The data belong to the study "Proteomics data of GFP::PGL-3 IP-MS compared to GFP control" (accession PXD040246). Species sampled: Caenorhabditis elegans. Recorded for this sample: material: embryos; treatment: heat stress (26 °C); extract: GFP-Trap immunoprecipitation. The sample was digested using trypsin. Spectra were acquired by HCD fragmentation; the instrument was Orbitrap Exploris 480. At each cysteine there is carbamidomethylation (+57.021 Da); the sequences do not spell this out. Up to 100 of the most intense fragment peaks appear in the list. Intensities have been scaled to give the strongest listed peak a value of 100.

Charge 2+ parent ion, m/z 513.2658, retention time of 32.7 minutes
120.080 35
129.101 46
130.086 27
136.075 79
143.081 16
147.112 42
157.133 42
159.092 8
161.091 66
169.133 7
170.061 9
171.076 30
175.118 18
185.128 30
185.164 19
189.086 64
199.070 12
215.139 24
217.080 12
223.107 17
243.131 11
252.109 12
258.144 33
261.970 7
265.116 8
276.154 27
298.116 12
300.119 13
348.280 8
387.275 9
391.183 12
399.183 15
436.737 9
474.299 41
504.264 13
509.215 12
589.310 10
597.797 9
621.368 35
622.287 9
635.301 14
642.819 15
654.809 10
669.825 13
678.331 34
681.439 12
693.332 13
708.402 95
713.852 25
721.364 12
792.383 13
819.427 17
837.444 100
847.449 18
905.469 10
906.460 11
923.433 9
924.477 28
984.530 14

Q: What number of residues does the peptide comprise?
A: 9 amino acid residues.

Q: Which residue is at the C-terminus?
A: Arginine (R).

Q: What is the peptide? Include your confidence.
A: TSESFSVLR - 99%

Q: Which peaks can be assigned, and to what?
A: [(175.118, "y1"), (387.275, "y3"), (474.299, "y4"), (621.368, "y5"), (708.402, "y6"), (837.444, "y7"), (924.477, "y8"), (189.086, "b2"), (819.427, "y7-H2O"), (906.460, "y8-H2O"), (171.076, "b2-H2O"), (300.119, "b3-H2O"), (161.091, "a2"), (504.264, "precursor-H2O(2+)"), (199.070, "internal SE-H2O"), (217.080, "internal SE"), (120.080, "F immonium")]

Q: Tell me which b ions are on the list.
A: b2.

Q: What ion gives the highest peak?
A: m/z 837.444 is labelled y7, which refers to the last 7 residues (ESFSVLR), charge 1+.

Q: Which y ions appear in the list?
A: y1, y3, y4, y5, y6, y7 and y8.

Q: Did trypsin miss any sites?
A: Missed sites: 0.